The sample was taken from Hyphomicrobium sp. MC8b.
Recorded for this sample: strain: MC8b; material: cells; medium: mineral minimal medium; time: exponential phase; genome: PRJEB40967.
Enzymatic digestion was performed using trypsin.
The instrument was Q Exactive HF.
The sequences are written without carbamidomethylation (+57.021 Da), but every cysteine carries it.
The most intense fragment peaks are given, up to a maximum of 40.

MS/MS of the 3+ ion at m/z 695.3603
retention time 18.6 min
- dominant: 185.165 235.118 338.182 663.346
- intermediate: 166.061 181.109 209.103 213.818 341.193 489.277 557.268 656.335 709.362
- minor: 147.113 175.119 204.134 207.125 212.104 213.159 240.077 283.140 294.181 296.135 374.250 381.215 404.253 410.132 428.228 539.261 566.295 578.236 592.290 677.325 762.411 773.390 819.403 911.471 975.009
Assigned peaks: y1 +K 147.113, y2 +F 294.181, y3 +S 381.215, y5 +NA 566.295, y6 +P 663.346, y7 +V 762.411, y14 2+ 819.403, y15 3+ +H 592.290, b2 +VI 213.159, b6 2+ 338.182, a2 185.165, internal PH-CO 207.125, internal PN 212.104, internal PH 235.118, internal PNA 283.140
Putative peptide: VIPHNNDKEM(+15.99)KVPNASFK
P(correct): 0.99
Modified residues: oxidation on M10
Molecular formula: C91H146N26O28S
Calculated monoisotopic mass: 2083.0521 Da
Mass error: +3.4 ppm
Explained intensity: 58%
Order not shown by the fragments: V1-I2, D7-K11, N14-A15